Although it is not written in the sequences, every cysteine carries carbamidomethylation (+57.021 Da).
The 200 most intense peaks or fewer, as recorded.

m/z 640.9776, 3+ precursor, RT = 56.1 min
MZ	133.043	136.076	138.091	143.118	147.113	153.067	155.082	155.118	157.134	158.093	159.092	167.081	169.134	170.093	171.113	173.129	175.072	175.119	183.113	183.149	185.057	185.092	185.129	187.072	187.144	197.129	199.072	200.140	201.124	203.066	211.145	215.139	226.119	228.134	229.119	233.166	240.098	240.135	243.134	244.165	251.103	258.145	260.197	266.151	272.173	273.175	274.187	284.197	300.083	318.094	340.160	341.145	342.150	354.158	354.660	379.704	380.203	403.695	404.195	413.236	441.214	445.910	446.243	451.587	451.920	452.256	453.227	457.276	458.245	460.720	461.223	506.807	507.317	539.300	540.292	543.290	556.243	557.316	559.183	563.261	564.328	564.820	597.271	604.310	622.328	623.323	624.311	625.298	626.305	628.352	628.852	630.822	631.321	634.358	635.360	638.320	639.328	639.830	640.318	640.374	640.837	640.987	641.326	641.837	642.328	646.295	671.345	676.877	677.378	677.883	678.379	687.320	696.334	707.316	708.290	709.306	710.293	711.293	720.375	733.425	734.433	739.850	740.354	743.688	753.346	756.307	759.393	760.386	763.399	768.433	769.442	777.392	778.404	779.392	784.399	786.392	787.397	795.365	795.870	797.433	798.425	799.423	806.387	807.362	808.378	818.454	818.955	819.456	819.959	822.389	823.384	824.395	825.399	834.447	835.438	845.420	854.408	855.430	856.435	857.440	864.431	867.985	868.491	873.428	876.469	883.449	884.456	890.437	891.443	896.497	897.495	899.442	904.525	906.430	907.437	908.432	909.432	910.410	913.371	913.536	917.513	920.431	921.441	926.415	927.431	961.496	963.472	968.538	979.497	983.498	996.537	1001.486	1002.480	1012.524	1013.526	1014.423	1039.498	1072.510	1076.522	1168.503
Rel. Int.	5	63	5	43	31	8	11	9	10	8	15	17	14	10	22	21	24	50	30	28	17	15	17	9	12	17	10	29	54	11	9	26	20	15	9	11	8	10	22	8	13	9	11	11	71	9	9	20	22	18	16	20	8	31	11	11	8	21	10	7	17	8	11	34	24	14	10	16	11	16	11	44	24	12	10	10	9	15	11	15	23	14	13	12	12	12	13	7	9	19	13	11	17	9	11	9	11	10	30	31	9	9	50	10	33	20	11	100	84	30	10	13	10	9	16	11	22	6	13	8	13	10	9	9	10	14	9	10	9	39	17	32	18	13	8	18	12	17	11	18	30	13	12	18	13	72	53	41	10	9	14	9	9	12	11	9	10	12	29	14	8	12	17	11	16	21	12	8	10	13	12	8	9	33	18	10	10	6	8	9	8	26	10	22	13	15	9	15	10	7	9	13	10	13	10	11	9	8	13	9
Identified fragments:
  133.043 imm C(cam)
  158.093 y1-NH3
  159.092 imm W
  175.119 y1
  274.187 y2
  460.720 y7++
  461.223 y7++ isotope
  563.261 y4
  646.295 y5-CH4SO
  687.320 b5
  710.293 y5
  711.293 y5 isotope
  786.392 b6
  787.397 b6 isotope
  795.365 y12++
  795.870 y12++ isotope
  823.384 y6
  824.395 y6 isotope
  825.399 y6 2nd isotope
  856.435 y7-CH4SO
  857.440 y7-CH4SO isotope
  873.428 b7
  920.431 y7
  921.441 y7 isotope
  1001.486 b8
Sequence: AFIHW[Dioxidation]VSQPLM[Oxidation]CEVR
Match confidence: less likely

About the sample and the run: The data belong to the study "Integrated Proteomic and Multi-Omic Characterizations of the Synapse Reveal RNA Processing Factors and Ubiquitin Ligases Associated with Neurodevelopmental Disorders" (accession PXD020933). The study covers Homo sapiens and Mus musculus. Sample details: strain: hiPSC-derived induced neurons; material: induced neurons; time: 3 weeks; extract: postsynaptic density fraction. Digestion was done with trypsin. Mass spectrometer: Q Exactive. Fragmentation method: HCD.